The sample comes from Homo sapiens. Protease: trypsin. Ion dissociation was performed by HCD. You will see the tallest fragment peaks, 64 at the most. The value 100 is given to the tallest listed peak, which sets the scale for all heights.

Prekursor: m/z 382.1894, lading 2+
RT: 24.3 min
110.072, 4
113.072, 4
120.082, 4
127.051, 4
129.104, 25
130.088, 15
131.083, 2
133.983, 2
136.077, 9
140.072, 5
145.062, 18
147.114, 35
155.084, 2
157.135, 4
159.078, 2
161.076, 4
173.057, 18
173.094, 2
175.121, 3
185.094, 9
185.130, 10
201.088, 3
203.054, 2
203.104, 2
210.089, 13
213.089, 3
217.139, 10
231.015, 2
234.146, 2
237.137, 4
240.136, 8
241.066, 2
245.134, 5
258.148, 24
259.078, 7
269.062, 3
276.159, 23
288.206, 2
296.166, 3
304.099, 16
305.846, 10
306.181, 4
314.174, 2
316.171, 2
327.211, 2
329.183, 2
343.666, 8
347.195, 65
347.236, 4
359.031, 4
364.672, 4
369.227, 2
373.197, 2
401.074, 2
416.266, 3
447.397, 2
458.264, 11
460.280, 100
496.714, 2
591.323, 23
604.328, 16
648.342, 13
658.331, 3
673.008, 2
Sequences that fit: {"DGMLAEK": "99%"}
Elemental formula: C31H54N8O12S; Precursor error: +7.9 ppm; Explained intensity: 70%; Cleavages seen: 6 of 6; Protein match: ATP-binding cassette sub-family B member 5 (ABCB5, Q2M3G0); Measured neutral mass: 762.364 Da
Assignments:
mz,ion
147.114,y1 +K
276.159,y2 +E
347.195,y3 +A
460.280,y4 +L
591.323,y5 +M
296.166,y5 2+
648.342,y6 +G
173.057,b2 +DG
304.099,b3 +M
129.104,y1-H2O
130.088,y1-NH3
258.148,y2-H2O
329.183,y3-H2O
145.062,a2
157.135,int. LA-CO
173.094,int. AE-CO
185.130,int. LA
201.088,int. AE
217.139,int. ML-CO
245.134,int. ML
314.174,int. LAE
316.171,int. MLA
373.197,int. GMLA